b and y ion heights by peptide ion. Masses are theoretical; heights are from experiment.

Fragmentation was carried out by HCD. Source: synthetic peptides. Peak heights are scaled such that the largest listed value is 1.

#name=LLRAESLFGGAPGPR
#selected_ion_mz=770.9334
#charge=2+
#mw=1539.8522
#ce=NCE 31
mz           intensity    assignment
175.119      0.32         y1
227.175      0.21         b2
272.172      0.09         y2
329.193      0.07         y3
383.277      0.39         b3
426.246      0.53         y4
454.314      0.09         b4
497.283      0.10         y5
554.305      0.10         y6
583.356      0.45         b5
611.326      0.39         y7
657.849      0.32         y13²⁺
670.388      0.07         b6
714.391      0.15         y14²⁺
758.394      0.52         y8
783.472      0.08         b7
871.478      0.26         y9
930.541      0.09         b8
958.510      0.71         y10
987.562      0.07         b9
1044.584     0.13         b10
1115.621     1.00         b11
1158.590     0.74         y12
1269.695     0.20         b13

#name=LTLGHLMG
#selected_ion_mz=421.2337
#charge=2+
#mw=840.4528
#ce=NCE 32
mz           intensity    assignment
207.080      0.15         y2
215.139      0.60         b2
229.115      0.02         y4²⁺
261.655      0.04         b5²⁺
314.168      0.04         y6²⁺
320.164      0.07         y3
457.223      0.37         y4
514.244      0.51         y5
522.303      1.00         b5
627.328      0.52         y6
635.388      0.07         b6
728.376      0.53         y7

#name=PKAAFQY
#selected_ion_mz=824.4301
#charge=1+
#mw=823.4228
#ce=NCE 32
mz           intensity    assignment
182.081      0.03         y1
226.155      1.00         b2
297.192      0.82         b3
310.140      0.34         y2
368.229      0.77         b4
457.208      0.15         y3
515.298      0.98         b5
599.282      0.09         y5
643.356      0.76         b6
727.377      0.25         y6

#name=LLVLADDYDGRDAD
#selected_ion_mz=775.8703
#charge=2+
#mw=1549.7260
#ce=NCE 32
mz           intensity    assignment
227.175      1.00         b2
326.244      0.42         b3
439.328      0.03         b4
476.210      0.01         y4
510.365      0.01         b5
533.231      0.30         y5
648.258      0.09         y6
811.322      0.22         y7
926.349      0.24         y8
1041.376     0.35         y9
1112.413     0.56         y10
1225.497     0.40         y11
1324.565     0.19         y12
1437.649     0.02         y13

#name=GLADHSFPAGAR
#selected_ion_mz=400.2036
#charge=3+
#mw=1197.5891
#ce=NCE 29
mz           intensity    assignment
171.113      0.19         b2
175.119      0.32         y1
236.137      0.36         y5²⁺
303.178      0.41         y3
374.215      0.51         y4
421.717      0.25         y8²⁺
471.267      1.00         y5
479.230      0.05         y9²⁺
494.236      0.04         b5
514.749      0.19         y10²⁺
581.268      0.05         b6
618.336      0.32         y6
705.368      0.51         y7
728.336      0.06         b7

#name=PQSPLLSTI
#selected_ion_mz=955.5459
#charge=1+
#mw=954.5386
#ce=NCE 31
mz           intensity    assignment
226.119      0.58         b2
233.150      0.08         y2
313.151      1.00         b3
320.182      0.03         y3
410.203      0.08         b4
433.266      0.05         y4
523.287      0.57         b5
636.372      0.52         b6
643.403      0.71         y6
723.404      0.16         b7
730.435      0.18         y7
824.451      0.08         b8

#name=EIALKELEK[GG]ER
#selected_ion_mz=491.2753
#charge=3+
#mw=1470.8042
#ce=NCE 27
mz           intensity    assignment
175.119      0.06         y1
243.134      0.07         b2
273.653      0.04         y3²⁺
304.162      0.13         y2
314.171      0.01         b3
338.175      0.02         y4²⁺
342.700      0.01         b6²⁺
394.717      0.03         y5²⁺
523.285      0.53         y7²⁺
546.299      0.26         y3
555.350      0.03         b5
579.828      0.32         y8²⁺
615.346      1.00         y9²⁺
671.888      0.05         y10²⁺
675.342      0.17         y4
684.393      0.02         b6
788.426      0.07         y5
917.469      0.09         y6
926.519      0.01         b8
1045.564     0.02         y7

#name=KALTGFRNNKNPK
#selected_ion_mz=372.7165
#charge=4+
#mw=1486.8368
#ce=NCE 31
mz           intensity    assignment
122.586      0.01         y2²⁺
147.113      0.27         y1
200.139      0.09         b2
243.655      0.01         y4²⁺
244.166      1.00         y2
313.223      0.09         b3
358.208      0.21         y3
392.548      0.04         y10³⁺
414.271      0.01         b4
430.242      0.02         y11³⁺
435.749      0.04         y7²⁺
444.756      0.04         b8²⁺
447.918      0.04         b12³⁺
453.921      0.02         y12³⁺
471.293      0.01         b5
486.303      0.02         y4
501.778      0.05         b9²⁺
509.283      0.07         y8²⁺
537.794      0.36         y9²⁺
565.825      0.04         b10²⁺
588.318      0.67         y10²⁺
600.346      0.01         y5
622.847      0.01         b11²⁺
644.860      0.08         y11²⁺
1002.548     0.03         b9

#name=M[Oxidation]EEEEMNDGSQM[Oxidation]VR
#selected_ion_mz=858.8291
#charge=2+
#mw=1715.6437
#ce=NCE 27
mz           intensity    assignment
175.119      0.32         y1
274.187      0.10         y2
277.085      0.81         b2
406.128      0.79         b3
421.223      0.19         y3
535.170      0.39         b4
549.281      0.21         y4
636.313      0.10         y5
664.213      0.42         b5
693.335      0.65         y6
795.254      0.18         b6
808.362      0.46         y7
909.296      0.07         b7
922.405      1.00         y8
1053.445     0.82         y9
1182.488     0.58         y10
1311.530     0.67         y11
1440.573     0.43         y12

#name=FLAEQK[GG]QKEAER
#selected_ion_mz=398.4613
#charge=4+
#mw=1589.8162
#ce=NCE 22
mz           intensity    assignment
175.119      0.03         y1
261.160      0.22         b2
304.162      0.03         y2
316.672      0.06         y5²⁺
332.197      0.04         b3
334.849      0.01         y7³⁺
375.199      0.11         y3
377.535      0.03         y8³⁺
380.701      0.10         y6²⁺
406.216      0.11         b9³⁺
420.549      0.04         y9³⁺
444.229      1.00         y10³⁺
461.239      0.03         b4
481.923      0.41         y11³⁺
501.770      0.23         y7²⁺
504.241      0.11         y4
565.799      0.28         y8²⁺
589.298      0.01         b5
608.820      0.20         b9²⁺
630.321      0.25         y9²⁺
632.336      0.02         y5
665.839      0.16         y10²⁺
760.395      0.02         y6

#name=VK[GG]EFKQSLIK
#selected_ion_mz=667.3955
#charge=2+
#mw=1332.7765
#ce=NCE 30
mz           intensity    assignment
147.113      0.43         y1
260.197      0.30         y2
342.214      0.23         b2
373.281      0.06         y3
460.313      0.09         y4
471.256      0.19         b3
481.259      0.13         b7²⁺
537.801      0.19         b8²⁺
588.372      0.15         y5
594.343      0.12         b9²⁺
617.861      0.91         y9²⁺
716.466      0.15         y6
746.420      0.07         b5
863.535      0.30         y7
874.478      0.05         b6
961.510      0.11         b7
992.578      1.00         y8
1074.594     0.37         b8
1187.678     0.30         b9
1234.715     0.07         y9

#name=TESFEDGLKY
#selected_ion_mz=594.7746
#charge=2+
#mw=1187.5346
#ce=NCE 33
mz           intensity    assignment
182.081      0.20         y1
231.098      0.80         b2
310.176      0.51         y2
318.130      0.14         b3
423.260      0.04         y3
480.282      0.24         y4
595.309      0.25         y5
724.351      0.23         y6
871.420      0.22         y7
958.452      1.00         y8
1087.494     0.08         y9

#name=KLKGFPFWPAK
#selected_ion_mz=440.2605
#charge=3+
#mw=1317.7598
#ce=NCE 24
mz           intensity    assignment
147.113      0.20         y1
158.105      0.03         y3²⁺
218.150      0.08         y2
242.186      0.05         b2
251.145      0.06         y4²⁺
287.689      0.13         b5²⁺
315.203      0.85         y3
336.216      0.32         b6²⁺
370.281      0.03         b3
373.205      1.00         y6²⁺
409.750      0.28         b7²⁺
427.303      0.01         b4
446.739      0.02         y7²⁺
501.282      0.74         y4
502.789      0.26         b8²⁺
539.298      0.08         y9²⁺
551.316      0.06         b9²⁺
574.371      0.34         b5
586.834      0.09         b10²⁺
595.840      0.24         y10²⁺
648.350      0.43         y5
745.403      0.38         y6
818.492      0.20         b7
949.493      0.05         y8
1004.572     0.07         b8